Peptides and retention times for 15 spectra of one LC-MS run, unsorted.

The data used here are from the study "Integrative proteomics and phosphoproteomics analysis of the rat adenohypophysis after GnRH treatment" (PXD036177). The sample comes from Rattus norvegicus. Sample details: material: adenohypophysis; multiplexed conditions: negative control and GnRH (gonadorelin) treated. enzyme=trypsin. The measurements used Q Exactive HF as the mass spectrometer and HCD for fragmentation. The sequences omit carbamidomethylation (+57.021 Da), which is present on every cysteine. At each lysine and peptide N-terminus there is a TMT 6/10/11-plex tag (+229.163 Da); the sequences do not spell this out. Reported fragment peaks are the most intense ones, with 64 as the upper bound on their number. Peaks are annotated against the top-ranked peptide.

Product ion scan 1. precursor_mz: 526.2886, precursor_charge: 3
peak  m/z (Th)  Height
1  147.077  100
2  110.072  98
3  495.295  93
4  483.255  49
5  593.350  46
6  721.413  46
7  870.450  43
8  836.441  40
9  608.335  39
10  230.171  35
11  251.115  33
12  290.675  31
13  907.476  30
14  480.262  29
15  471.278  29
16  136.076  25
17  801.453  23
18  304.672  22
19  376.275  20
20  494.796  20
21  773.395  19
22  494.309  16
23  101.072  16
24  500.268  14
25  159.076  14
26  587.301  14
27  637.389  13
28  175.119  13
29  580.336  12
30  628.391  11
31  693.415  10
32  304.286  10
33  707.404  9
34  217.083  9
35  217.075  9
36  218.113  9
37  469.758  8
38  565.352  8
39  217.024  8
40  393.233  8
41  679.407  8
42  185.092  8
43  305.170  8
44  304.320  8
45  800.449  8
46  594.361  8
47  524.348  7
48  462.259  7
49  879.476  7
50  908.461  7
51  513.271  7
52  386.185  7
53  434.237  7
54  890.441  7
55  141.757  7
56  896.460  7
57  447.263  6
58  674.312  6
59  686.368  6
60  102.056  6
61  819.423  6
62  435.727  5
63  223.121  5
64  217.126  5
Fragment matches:
y1: 175.119
y4: 500.268
y5: 587.301
y6: 686.368
y7: 773.395
y8: 870.450
y8^2+: 435.727
b3: 471.278
b4: 608.335
b4^2+: 304.672
b5: 707.404
y3-NH3: 386.185
a4: 580.336
a5: 679.407
H immonium: 110.072
cleaved tag: 230.171
Possible peptides:
- GPSHVPSVSPPMR | 99%
tR = 23.7 min

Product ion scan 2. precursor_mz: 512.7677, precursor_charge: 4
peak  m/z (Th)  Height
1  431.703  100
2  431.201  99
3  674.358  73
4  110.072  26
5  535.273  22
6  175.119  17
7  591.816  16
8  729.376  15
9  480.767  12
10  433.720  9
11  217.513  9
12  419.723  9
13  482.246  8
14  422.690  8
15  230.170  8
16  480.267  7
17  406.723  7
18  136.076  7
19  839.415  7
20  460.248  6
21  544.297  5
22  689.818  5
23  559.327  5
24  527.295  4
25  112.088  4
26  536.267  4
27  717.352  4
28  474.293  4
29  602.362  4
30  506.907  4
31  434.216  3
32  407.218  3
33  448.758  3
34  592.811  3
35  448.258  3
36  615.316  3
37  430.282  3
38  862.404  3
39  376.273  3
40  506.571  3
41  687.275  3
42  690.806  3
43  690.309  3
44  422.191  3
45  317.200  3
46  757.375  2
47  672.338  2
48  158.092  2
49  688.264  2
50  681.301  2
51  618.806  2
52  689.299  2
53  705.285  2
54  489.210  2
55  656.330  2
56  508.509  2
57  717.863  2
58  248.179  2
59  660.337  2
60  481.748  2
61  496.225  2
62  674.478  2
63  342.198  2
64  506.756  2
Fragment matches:
y1: 175.119
y5: 527.295
y6^2+: 342.198
y7^2+: 406.723
y9^2+: 506.756
y10^2+: 535.273
y11^2+: 591.816
y12^2+: 660.337
b3: 544.297
b6: 729.376
b7^2+: 433.720
b11^2+: 618.806
y1-NH3: 158.092
b8-NH3^2+: 481.748
parent-NH3^4+: 508.509
H immonium: 110.072
R-NH3 immonium: 112.088
cleaved tag: 230.170
Possible peptides:
- EQGAGGHLGAEERPTGPR | 99%
tR = 11.8 min

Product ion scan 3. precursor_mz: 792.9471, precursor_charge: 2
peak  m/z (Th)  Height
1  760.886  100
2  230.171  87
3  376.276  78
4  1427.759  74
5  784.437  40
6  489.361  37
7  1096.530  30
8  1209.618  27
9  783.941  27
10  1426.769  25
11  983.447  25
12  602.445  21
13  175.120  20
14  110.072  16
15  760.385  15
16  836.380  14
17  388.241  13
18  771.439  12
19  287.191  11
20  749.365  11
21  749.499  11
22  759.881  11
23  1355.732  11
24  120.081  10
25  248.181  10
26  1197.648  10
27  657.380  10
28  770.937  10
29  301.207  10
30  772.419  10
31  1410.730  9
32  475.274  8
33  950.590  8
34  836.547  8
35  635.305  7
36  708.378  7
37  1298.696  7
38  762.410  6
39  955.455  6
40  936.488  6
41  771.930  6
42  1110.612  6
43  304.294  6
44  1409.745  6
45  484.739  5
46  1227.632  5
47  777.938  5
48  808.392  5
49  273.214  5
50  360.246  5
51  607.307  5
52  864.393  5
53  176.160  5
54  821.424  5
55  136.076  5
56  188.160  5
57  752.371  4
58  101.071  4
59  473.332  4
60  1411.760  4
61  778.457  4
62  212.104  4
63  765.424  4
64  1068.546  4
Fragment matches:
y1: 376.276
y2: 489.361
y3: 602.445
y5: 836.547
y6: 950.590
y7: 1110.612
y8: 1197.648
y9: 1298.696
b1: 287.191
b2: 388.241
b3: 475.274
b4: 635.305
b6: 836.380
b7: 983.447
b8: 1096.530
b9: 1209.618
a2: 360.246
a4: 607.307
a7: 955.455
parent-H2O^2+: 783.941
parent-NH3^2+: 784.437
F immonium: 120.081
cleaved tag: 230.171
Possible peptides:
- GTSCNSFLLK | 99%
tR = 40.0 min

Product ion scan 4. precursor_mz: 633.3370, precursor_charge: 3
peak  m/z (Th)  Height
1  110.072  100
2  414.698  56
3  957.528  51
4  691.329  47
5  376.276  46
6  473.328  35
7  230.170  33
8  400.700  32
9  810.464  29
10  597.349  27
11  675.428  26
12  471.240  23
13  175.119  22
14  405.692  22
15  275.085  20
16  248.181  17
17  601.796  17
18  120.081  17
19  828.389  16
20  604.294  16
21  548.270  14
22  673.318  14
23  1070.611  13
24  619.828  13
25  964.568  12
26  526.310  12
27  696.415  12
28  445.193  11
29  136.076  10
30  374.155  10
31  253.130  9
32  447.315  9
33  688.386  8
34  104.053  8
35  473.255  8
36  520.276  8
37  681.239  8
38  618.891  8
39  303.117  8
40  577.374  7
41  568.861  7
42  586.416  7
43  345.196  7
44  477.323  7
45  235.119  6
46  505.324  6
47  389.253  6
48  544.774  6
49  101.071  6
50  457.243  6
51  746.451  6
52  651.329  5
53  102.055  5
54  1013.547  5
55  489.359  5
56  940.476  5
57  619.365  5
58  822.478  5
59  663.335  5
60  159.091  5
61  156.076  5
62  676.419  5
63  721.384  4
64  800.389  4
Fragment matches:
y1: 175.119
y3: 389.253
y4: 526.310
y5: 597.349
y6: 696.415
y7: 810.464
y8: 957.528
y9: 1070.611
b1: 345.196
b2: 473.255
b3: 604.294
b4: 691.329
b5: 828.389
b5^2+: 414.698
b6^2+: 471.240
b7^2+: 544.774
b8^2+: 601.796
b9^2+: 651.329
b4-H2O: 673.318
b5-H2O^2+: 405.692
a4: 663.335
a5: 800.389
Q immonium: 101.071
M immonium: 104.053
H immonium: 110.072
F immonium: 120.081
cleaved tag: 230.170
Possible peptides:
- DQMSHLFNVAHTLR | 99%
tR = 39.0 min

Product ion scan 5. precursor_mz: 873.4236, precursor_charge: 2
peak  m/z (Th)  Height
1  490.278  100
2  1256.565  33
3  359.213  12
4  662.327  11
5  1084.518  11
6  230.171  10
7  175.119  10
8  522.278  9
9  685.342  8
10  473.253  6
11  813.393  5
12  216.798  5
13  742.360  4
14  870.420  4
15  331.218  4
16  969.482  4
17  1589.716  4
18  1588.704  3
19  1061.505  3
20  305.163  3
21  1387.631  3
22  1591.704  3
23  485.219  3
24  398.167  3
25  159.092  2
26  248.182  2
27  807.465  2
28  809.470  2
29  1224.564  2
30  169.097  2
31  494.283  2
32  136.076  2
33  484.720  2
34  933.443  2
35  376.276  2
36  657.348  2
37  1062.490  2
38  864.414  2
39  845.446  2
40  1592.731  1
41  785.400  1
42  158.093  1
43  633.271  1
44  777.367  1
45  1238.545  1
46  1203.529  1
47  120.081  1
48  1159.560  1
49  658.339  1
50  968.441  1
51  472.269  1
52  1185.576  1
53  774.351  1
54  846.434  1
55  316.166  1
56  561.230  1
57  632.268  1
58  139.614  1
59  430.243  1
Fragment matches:
y1: 175.119
y4: 490.278
y6: 662.327
y9: 933.443
y11: 1061.505
y12: 1224.564
y13: 1387.631
b1: 359.213
b2: 522.278
b3: 685.342
b4: 742.360
b5: 813.393
b6: 870.420
b7: 969.482
b8: 1084.518
b10: 1256.565
y1-NH3: 158.093
y2-NH3: 305.163
y4-H2O: 472.269
y4-NH3: 473.253
b10-H2O: 1238.545
a1: 331.218
a2: 494.283
a3: 657.348
a5: 785.400
parent-H2O^2+: 864.414
internal PA: 169.097
internal PAF: 316.166
F immonium: 120.081
Y immonium: 136.076
cleaved tag: 230.171
Possible peptides:
- EYYGAGVDGDPAFR | 99%
tR = 34.9 min

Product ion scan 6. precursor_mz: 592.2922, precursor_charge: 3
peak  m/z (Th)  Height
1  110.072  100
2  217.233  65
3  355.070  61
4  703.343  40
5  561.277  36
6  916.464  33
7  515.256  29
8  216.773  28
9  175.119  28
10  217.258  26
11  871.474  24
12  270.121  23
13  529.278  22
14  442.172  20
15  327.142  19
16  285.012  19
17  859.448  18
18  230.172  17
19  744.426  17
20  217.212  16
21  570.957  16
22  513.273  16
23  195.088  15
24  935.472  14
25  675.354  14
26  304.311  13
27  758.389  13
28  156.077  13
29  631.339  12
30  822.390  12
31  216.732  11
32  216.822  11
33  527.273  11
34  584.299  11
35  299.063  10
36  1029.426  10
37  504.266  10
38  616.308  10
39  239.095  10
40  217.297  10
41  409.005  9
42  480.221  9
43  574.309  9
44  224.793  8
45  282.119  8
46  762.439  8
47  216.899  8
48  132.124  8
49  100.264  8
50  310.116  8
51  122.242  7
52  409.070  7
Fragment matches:
y1: 175.119
y5: 515.256
y6: 616.308
y7: 703.343
b4: 675.354
b5: 822.390
b6: 935.472
b3-NH3: 529.278
b5-CH4SO: 758.389
b6-CH4SO: 871.474
parent-CH4SO^3+: 570.957
H immonium: 110.072
cleaved tag: 230.172
Possible peptides:
- SQTEM(ox)LHSTPAGDR | 99%
tR = 11.1 min

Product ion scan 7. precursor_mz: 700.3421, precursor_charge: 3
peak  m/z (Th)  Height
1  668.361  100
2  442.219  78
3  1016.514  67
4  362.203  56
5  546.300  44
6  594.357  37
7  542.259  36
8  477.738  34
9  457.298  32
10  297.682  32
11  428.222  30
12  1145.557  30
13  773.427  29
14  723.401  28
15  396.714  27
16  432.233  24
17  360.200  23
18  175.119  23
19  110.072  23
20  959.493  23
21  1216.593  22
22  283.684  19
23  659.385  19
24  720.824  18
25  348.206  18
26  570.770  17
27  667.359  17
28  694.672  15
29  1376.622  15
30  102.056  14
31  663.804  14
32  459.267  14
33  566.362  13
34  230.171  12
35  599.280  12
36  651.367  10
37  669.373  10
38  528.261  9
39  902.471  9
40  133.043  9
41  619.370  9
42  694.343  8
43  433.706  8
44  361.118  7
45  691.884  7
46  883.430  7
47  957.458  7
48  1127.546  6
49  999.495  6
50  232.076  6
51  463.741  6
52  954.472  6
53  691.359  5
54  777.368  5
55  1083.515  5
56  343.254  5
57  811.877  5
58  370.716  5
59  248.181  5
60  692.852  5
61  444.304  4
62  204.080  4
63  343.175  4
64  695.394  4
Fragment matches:
y1: 175.119
y3: 360.200
y4: 459.267
y5: 546.300
y6: 659.385
y7: 773.427
y8: 902.471
y9: 959.493
y10: 1016.514
y11: 1145.557
y12: 1216.593
y13: 1376.622
b1: 343.254
b2: 457.298
b3: 594.357
b3^2+: 297.682
b4: 723.401
b4^2+: 362.203
b5: 883.430
b5^2+: 442.219
b6: 954.472
b6^2+: 477.738
b7: 1083.515
b7^2+: 542.259
b8^2+: 570.770
b9^2+: 599.280
b10^2+: 663.804
b11^2+: 720.824
b12^2+: 777.368
y3-NH3: 343.175
y10-NH3: 999.495
y11-H2O: 1127.546
b5-NH3^2+: 433.706
b13-H2O^2+: 811.877
a3: 566.362
parent-H2O^3+: 694.343
parent-NH3^3+: 694.672
internal CA-CO: 204.080
internal CA: 232.076
internal ECA: 361.118
E immonium: 102.056
H immonium: 110.072
C(cam) immonium: 133.043
cleaved tag: 230.171
Possible peptides:
- LNHECAEGGENLSVGQR | 99%
tR = 20.5 min

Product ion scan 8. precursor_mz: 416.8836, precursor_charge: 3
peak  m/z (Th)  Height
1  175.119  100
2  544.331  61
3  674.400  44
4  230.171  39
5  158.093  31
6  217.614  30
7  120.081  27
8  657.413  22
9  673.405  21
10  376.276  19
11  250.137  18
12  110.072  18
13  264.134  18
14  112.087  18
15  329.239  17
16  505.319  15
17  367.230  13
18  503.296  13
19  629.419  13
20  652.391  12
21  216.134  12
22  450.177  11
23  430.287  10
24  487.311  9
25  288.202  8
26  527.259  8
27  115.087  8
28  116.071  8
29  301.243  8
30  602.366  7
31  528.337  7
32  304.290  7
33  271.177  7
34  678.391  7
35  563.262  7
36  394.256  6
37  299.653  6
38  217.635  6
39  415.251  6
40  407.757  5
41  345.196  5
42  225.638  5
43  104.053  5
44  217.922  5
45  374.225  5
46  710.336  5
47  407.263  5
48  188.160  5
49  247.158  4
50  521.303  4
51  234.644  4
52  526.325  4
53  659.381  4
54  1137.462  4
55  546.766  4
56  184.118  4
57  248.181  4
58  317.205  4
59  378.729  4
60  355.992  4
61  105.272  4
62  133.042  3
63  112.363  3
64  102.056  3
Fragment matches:
y1: 175.119
y3: 450.177
y4: 563.262
y5: 710.336
b1: 367.230
b1^2+: 184.118
b2^2+: 234.644
y1-NH3: 158.093
b2-H2O^2+: 225.638
b3-H2O: 521.303
H immonium: 110.072
R-NH3 immonium: 112.087
F immonium: 120.081
C(cam) immonium: 133.042
cleaved tag: 230.171
Possible peptides:
- HTAFICDR | 99%
tR = 17.7 min

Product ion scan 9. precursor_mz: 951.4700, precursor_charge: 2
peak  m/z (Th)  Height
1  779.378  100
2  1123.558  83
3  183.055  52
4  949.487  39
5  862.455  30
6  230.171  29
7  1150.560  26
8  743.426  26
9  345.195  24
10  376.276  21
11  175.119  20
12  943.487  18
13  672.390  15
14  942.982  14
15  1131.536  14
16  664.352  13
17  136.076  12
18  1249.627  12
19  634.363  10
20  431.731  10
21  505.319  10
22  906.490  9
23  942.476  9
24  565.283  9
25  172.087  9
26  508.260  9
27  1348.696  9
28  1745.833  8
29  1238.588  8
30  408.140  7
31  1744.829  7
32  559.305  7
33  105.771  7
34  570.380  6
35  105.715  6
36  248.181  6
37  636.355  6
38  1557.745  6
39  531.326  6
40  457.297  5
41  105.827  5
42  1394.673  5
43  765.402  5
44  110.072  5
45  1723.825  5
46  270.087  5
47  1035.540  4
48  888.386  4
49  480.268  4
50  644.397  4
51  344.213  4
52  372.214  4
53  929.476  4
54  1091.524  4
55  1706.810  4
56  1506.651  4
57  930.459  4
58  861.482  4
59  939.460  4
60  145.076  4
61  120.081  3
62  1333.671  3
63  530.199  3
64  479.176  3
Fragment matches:
y1: 175.119
y10: 1123.558
y13: 1394.673
y14: 1557.745
b1: 345.195
b2: 508.260
b3: 565.283
b4: 664.352
b5: 779.378
b8: 1091.524
b9: 1238.588
y5-H2O: 559.305
a2: 480.268
a4: 636.355
F immonium: 120.081
Y immonium: 136.076
cleaved tag: 230.171
Possible peptides:
- DYGVDPSQFSGTLMR | 99%
tR = 45.5 min

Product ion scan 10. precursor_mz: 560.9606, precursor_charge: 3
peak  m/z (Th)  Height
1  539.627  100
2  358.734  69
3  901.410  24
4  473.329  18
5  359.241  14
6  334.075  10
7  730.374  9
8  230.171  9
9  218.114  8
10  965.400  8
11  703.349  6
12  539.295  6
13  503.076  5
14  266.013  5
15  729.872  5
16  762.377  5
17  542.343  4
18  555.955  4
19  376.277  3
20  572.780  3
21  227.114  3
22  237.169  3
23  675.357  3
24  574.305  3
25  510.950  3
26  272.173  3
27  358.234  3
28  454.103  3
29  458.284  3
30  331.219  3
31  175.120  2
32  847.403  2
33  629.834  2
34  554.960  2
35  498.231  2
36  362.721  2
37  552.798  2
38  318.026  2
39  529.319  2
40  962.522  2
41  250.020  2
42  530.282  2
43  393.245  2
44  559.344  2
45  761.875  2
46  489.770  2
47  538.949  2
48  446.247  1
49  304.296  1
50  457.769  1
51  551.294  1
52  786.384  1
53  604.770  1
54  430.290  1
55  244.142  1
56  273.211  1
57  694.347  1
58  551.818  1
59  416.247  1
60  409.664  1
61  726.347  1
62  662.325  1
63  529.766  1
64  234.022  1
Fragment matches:
y1: 376.277
y2: 473.329
y2^2+: 237.169
y4^2+: 358.734
y5^2+: 416.247
y6^2+: 489.770
b2: 446.247
b3: 574.305
b4: 703.349
b6: 965.400
b8^2+: 604.770
y6-CH4SO^2+: 457.769
b5-CH4SO: 786.384
b6-CH4SO: 901.410
a1: 331.219
a4: 675.357
parent-CH4SO^3+: 539.627
parent-H2O^3+: 554.960
cleaved tag: 230.171
Possible peptides:
- ESQEM(ox)DSRPK | 99%
tR = 9.1 min

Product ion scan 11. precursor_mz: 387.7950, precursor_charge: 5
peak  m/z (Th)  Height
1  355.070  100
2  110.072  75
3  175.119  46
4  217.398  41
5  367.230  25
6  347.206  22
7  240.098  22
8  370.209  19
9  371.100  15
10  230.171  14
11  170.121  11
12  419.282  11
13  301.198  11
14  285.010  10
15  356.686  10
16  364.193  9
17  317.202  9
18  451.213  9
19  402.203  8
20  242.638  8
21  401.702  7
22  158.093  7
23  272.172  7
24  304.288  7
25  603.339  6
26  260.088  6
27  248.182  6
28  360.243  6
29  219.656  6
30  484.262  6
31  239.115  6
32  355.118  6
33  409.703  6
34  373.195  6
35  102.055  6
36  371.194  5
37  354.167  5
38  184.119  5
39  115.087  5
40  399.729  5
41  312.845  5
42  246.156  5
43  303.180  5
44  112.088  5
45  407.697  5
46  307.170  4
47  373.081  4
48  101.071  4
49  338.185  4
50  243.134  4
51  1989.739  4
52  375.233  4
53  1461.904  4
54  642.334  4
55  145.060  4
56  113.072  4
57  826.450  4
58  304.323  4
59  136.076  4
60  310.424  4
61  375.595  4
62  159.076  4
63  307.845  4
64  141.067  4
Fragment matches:
y1: 175.119
y2: 246.156
y3: 347.206
y4: 484.262
y4^2+: 242.638
y6: 642.334
y8^2+: 407.697
y9^2+: 451.213
b1: 367.230
b1^2+: 184.119
b3^2+: 307.170
b4^2+: 364.193
b5: 826.450
y1-NH3: 158.093
internal SGD: 260.088
H immonium: 110.072
R-NH3 immonium: 112.088
cleaved tag: 230.171
Possible peptides:
- HVM(ox)NVHASGDASHTAR | 99%
tR = 5.6 min

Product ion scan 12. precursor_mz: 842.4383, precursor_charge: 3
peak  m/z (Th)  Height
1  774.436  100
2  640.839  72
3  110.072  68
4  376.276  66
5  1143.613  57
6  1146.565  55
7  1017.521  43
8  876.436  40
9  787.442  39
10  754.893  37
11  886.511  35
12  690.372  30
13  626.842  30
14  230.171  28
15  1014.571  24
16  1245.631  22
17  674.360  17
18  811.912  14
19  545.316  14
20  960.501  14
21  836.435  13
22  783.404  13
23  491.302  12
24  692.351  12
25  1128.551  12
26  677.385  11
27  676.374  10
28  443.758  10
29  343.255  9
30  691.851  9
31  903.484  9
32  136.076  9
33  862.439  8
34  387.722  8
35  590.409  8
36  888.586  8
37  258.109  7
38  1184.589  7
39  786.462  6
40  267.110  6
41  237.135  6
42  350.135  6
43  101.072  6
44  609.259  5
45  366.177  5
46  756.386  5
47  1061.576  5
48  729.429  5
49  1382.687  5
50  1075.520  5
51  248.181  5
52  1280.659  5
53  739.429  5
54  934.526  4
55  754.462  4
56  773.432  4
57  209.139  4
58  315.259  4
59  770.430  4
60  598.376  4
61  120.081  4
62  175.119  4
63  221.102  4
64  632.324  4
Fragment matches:
y1: 376.276
y2: 491.302
y3: 677.385
y4: 774.436
y4^2+: 387.722
y5: 903.484
y6: 960.501
y7: 1017.521
y8: 1146.565
y9: 1245.631
y10: 1382.687
y10^2+: 691.851
b1: 343.255
b3: 545.316
b4: 674.360
b5: 787.442
b6: 886.511
b7: 1014.571
b8: 1143.613
b9: 1280.659
b9^2+: 640.839
b10^2+: 690.372
b11^2+: 754.893
b12^2+: 783.404
b13^2+: 811.912
b14^2+: 876.436
b17^2+: 1075.520
y8-H2O: 1128.551
b9-NH3^2+: 632.324
a1: 315.259
parent-H2O^3+: 836.435
internal HV-CO: 209.139
internal HV: 237.135
internal QE: 258.109
internal EH: 267.110
internal EHV: 366.177
Q immonium: 101.072
H immonium: 110.072
cleaved tag: 230.171
y10^2+ 13C: 692.351
Possible peptides:
- LSDELVQEHVEGGEPWDK | 99%
tR = 44.4 min

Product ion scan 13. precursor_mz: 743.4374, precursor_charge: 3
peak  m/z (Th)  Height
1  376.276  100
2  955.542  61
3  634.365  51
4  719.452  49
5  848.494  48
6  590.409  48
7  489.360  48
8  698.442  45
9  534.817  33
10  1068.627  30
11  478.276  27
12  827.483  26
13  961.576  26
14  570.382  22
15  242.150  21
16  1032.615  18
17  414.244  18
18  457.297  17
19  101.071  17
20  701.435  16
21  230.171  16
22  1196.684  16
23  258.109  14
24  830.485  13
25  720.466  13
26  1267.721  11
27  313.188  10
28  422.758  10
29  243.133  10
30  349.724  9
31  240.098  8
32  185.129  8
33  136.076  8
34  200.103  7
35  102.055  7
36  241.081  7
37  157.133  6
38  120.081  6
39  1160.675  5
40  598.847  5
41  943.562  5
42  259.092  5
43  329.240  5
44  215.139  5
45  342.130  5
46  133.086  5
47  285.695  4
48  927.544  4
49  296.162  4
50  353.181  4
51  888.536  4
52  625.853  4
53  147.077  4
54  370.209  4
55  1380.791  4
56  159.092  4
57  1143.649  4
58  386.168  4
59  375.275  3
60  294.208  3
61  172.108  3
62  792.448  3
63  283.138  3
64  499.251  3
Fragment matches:
y1: 376.276
y2: 489.360
y3: 590.409
y4: 719.452
y5: 848.494
y6: 961.576
y7: 1032.615
y8: 1160.675
b1: 329.240
b2: 457.297
b3: 570.382
b4: 698.442
b5: 827.483
b6: 955.542
b7: 1068.627
b8: 1196.684
b9: 1267.721
y4-H2O: 701.435
y5-H2O: 830.485
y6-H2O: 943.562
y8-NH3: 1143.649
a6: 927.544
internal AL-CO: 157.133
internal QA-CO: 172.108
internal AL: 185.129
internal QA: 200.103
internal TL: 215.139
internal QE-H2O: 240.098
internal EE-H2O: 241.081
internal QL: 242.150
internal LE: 243.133
internal QE: 258.109
internal EE: 259.092
internal LQA: 313.188
internal QLQ: 370.209
internal QEQ: 386.168
internal QLQE: 499.251
Q immonium: 101.071
E immonium: 102.055
cleaved tag: 230.171
Possible peptides:
- VQLQEQLQALEETLK | 99%
tR = 53.6 min

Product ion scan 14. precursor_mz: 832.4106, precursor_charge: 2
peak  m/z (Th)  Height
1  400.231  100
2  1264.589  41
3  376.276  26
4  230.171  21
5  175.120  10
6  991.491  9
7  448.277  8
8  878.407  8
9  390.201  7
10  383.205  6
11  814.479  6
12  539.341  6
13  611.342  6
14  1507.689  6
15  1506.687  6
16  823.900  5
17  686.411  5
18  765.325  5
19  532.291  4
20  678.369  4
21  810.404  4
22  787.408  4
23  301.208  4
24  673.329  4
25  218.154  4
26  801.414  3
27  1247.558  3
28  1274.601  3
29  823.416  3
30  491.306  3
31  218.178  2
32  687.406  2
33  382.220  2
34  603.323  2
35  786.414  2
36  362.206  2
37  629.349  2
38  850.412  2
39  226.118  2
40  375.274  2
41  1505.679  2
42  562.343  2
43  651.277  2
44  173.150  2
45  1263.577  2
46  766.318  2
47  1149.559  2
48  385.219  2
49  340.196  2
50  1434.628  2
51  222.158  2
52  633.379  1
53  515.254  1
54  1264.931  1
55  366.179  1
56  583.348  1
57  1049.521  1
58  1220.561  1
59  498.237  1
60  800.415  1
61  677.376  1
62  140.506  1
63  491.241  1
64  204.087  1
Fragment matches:
y1: 175.120
y3: 400.231
y4: 515.254
y6: 673.329
y7: 786.414
y11: 1274.601
b1: 390.201
b2: 491.241
b3: 651.277
b4: 765.325
b5: 878.407
b6: 991.491
b8: 1149.559
b9: 1264.589
y3-H2O: 382.220
y3-NH3: 383.205
y4-NH3: 498.237
b9-NH3: 1247.558
a1: 362.206
a5: 850.412
parent-H2O^2+: 823.416
parent-NH3^2+: 823.900
internal PQ: 226.118
cleaved tag: 230.171
Possible peptides:
- CTCNLLGTDPQR | 99%
tR = 27.4 min

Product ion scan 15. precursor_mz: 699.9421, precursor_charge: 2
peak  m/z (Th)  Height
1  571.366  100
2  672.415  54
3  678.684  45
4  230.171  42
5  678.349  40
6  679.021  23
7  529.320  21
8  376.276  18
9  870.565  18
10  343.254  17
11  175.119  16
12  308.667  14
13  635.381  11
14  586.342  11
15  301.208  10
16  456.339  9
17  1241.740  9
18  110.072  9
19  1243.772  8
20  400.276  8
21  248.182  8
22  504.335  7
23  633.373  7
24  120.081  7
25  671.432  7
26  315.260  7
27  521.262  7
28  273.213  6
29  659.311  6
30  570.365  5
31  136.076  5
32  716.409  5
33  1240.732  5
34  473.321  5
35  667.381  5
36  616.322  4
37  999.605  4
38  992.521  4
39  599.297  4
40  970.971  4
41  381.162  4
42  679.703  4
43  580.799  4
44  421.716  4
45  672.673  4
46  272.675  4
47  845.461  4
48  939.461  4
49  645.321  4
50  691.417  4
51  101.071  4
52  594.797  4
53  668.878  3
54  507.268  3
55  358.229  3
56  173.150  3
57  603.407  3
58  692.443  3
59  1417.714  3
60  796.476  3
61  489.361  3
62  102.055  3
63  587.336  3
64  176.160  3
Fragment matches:
y1: 376.276
y2: 504.335
y3: 603.407
y6: 870.565
y7: 999.605
b1: 301.208
b2: 400.276
b3: 529.320
b6: 796.476
a1: 273.213
Q immonium: 101.071
E immonium: 102.055
cleaved tag: 230.171
Possible peptides:
- AVEPGLVQK | 98%
tR = 32.3 min